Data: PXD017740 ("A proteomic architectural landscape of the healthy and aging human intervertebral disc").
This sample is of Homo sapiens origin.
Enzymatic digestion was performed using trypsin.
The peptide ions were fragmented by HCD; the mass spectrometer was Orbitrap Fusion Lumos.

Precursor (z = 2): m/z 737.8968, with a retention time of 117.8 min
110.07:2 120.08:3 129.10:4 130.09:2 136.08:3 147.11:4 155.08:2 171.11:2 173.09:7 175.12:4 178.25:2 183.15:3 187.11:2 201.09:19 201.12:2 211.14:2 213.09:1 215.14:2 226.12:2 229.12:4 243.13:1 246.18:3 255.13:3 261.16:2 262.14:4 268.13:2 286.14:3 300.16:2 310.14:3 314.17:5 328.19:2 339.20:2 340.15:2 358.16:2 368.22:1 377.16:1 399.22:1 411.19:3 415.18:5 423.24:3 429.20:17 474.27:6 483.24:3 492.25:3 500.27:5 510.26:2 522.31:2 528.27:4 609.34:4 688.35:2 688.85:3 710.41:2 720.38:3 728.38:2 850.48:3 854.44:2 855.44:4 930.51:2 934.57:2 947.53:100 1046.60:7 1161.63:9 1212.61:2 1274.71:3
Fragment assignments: {"y1": 175.12, "y3": 423.24, "y4": 522.31, "y5": 609.34, "y7": 850.48, "y8": 947.53, "y8 2+": 474.27, "y9": 1046.60, "y10": 1161.63, "y11": 1274.71, "b2": 201.09, "b3": 314.17, "b4": 429.20, "b5": 528.27, "y8-NH3": 930.51, "b4-H2O": 411.19, "b5-H2O": 510.26, "a2": 173.09, "a5": 500.27, "internal PI-CO": 183.15, "internal SV": 187.11, "internal LD-CO": 201.12, "internal PI": 211.14, "internal EL-CO": 215.14, "internal LD": 229.12, "internal EL": 243.13, "internal LDV": 328.19, "internal PIQ": 339.20, "internal ELD-H2O": 340.15, "internal ELD": 358.16, "imm(F)": 120.08}
ID: AELDVPIQSVFTR
Chance of being right: 99%
Elemental formula: C66H107N17O21
Calculated monoisotopic mass: 1473.7827 Da
Error: -2.5 ppm
Protein's organism: Homo sapiens
Residues the ladder does not order: A1-E2, I7-Q8, F11-T12